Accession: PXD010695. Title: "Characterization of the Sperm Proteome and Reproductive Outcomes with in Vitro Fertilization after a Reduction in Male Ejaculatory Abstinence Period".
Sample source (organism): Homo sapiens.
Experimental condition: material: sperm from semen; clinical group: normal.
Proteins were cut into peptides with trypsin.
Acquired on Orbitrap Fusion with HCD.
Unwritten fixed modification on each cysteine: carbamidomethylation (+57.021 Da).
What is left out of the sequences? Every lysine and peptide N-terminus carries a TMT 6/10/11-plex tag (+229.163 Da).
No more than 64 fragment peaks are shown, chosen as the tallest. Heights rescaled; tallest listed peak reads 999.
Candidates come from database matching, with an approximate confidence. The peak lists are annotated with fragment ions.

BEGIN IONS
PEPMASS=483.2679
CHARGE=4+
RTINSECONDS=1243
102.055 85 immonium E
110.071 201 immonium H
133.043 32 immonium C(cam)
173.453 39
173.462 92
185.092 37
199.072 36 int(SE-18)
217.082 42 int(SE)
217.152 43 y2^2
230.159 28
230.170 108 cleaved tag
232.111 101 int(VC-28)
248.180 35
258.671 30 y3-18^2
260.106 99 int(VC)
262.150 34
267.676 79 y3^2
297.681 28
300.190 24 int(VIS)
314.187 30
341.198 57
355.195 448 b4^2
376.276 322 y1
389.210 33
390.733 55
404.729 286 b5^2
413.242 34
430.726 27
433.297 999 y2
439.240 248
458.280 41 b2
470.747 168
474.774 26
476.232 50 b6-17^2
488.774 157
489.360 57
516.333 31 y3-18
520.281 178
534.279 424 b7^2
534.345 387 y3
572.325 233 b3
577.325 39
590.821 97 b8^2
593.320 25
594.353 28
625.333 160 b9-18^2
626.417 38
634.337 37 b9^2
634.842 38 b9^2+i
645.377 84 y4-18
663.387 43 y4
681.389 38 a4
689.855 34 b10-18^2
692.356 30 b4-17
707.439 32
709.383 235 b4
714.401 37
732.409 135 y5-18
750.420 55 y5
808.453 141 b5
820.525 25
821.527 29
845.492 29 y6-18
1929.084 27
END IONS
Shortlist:
- DLNHVCVISETGK, probability 0.99
Mods: only the fixed ones
Calculated mass: 1929.0395 Da
Share of listed intensity explained: 76%
Protein's organism: Homo sapiens
Order taken from the database: D1-L2, C6-V7